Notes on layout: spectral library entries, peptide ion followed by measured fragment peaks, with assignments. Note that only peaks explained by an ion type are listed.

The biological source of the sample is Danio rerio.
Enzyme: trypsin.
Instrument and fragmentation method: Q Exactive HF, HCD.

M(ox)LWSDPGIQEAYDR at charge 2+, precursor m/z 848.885
1) 159.092 / 193 [W immonium]
2) 175.119 / 78 [y1]
3) 233.132 / 539 [a2]
4) 261.127 / 211 [b2]
5) 447.206 / 321 [b3]
6) 524.250 / 109 [y4]
7) 649.267 / 95 [b5]
8) 781.346 / 97 [y6]
9) 1048.505 / 999 [y9]
10) 1163.539 / 152 [y10]
11) 1250.562 / 240 [y11]
12) 1436.655 / 217 [y12]
ID confidence: confident, 99%

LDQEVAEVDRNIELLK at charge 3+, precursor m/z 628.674
1) 147.113 / 472 [y1]
2) 201.123 / 449 [a2]
3) 229.118 / 580 [b2]
4) 373.277 / 236 [y3]
5) 614.846 / 307 [y10++]
6) 650.364 / 907 [y11++]
7) 699.906 / 999 [y12++]
8) 764.421 / 777 [y13++]
9) 819.449 / 284 [y14-H2O++]
10) 819.929 / 294 [y14-NH3++]
11) 828.445 / 569 [y14++]
12) 885.965 / 887 [y15++]
ID confidence: confident, 99%

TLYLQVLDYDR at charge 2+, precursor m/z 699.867
1) 187.145 / 999 [a2]
2) 215.139 / 896 [b2]
3) 453.203 / 412 [y3]
4) 681.307 / 502 [y5]
5) 780.382 / 656 [y6]
6) 908.448 / 655 [y7]
7) 1184.603 / 959 [y9]
ID confidence: confident, 99%

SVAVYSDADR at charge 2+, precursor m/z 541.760
1) 159.113 / 730 [a2]
2) 175.119 / 200 [y1]
3) 187.107 / 568 [b2]
4) 258.144 / 544 [b3]
5) 361.185 / 235 [y3]
6) 563.245 / 264 [y5]
7) 726.303 / 999 [y6]
8) 825.375 / 238 [y7]
9) 896.406 / 618 [y8]
ID confidence: confident, 99%